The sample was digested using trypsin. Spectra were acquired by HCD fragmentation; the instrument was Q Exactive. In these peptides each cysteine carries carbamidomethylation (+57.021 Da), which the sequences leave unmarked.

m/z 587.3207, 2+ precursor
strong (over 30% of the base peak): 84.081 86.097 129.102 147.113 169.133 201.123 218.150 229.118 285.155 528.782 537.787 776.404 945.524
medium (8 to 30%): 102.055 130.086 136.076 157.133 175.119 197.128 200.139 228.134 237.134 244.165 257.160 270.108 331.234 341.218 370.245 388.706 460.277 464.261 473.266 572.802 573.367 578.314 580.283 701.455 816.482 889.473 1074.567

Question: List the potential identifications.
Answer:
- VEEDKLELAK, probability 0.99

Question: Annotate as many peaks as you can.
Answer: 84.08 Imm-K-NH3, 86.10 Imm-L/I, 102.06 Imm-E, 129.10 y1-H2O, 130.09 y1-NH3, 147.11 y1, 200.14 y2-H2O, 201.12 a2, 218.15 y2, 229.12 b2, 331.23 y3, 460.28 y4, 464.26 y8-H2O 2+, 473.27 y8 2+, 528.78 y9-H2O 2+, 537.79 y9 2+, 578.31 parent-H2O 2+, 701.46 y6, 816.48 y7, 945.52 y8, 1074.57 y9

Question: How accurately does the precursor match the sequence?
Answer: m/z calculated: 587.3217. Resulting error: -1.7 ppm.

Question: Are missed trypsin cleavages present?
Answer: 1: after K5.

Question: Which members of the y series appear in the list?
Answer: y1, y2, y3, y4, y6, y7, y8 and y9.

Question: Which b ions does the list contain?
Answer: b2.